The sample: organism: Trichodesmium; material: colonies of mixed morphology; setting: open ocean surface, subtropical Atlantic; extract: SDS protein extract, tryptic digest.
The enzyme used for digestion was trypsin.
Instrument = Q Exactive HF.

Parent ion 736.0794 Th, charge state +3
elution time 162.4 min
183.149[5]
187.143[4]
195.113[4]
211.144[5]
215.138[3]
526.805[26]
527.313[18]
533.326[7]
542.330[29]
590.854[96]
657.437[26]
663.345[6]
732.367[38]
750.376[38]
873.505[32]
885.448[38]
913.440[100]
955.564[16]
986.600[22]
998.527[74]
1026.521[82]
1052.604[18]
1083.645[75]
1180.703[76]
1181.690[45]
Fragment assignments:
y5: 657.44
y7: 873.51
y8: 986.60
y9: 1083.65
y9++: 542.33
y10: 1180.70
y10++: 590.85
b5: 663.35
b6: 750.38
b7: 913.44
b8: 1026.52
y9-H2O++: 533.33
b6-H2O: 732.37
a7: 885.45
a8: 998.53
internal LP-CO: 183.15
internal TL-CO: 187.14
internal PP: 195.11
internal LP: 211.14
internal TL: 215.14
Top candidate: RYETLSYLPPLTDLQIRK [90%]
Chemical formula: C101H164N26O29
Matched intensity: 86%
Bonds covered: 8 of 17
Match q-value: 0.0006
Order not shown by the fragments: R1-L5, T12-D13, L14-K18